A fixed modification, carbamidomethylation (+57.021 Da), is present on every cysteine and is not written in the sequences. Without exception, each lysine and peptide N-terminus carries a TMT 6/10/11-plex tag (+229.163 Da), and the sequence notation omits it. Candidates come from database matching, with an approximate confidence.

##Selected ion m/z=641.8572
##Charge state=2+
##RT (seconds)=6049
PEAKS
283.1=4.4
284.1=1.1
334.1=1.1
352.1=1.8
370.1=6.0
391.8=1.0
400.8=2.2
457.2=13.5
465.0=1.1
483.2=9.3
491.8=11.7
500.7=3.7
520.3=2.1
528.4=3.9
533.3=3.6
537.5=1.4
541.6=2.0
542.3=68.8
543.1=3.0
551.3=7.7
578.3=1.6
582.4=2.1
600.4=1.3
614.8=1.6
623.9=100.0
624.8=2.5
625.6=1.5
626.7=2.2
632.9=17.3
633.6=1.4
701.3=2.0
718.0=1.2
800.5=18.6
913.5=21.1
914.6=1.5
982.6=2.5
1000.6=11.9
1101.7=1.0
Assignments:
y2 +TY 283.1
y3 +S 370.1
y4 +L 483.2
b5 800.5
b6 +L 913.5
b7 +S 1000.6
b8 +T 1101.7
b7-H2O 982.6
parent-H2O 2+ 632.9
b6 13C 914.6
Top candidate: ELQTVLSTY (0.99)
Mods: only the fixed ones
Molecular formula: C55[13C]4H96N11[15N]O19
Precursor error: -1.6 ppm
Explained intensity: 27%
Bonds covered: 4 of 8
Source protein: Rho guanine nucleotide exchange factor 7 (ARHGEF7, Q14155)
Location: 289-297
Observed mass: 1281.700 Da

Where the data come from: The origin of the sample is Homo sapiens. Sample conditions: fraction: 2. The enzyme used for digestion was trypsin. Instrument: Orbitrap Fusion Lumos; fragmentation: CID. Fragment masses are of low resolution, good to about 0.5 m/z.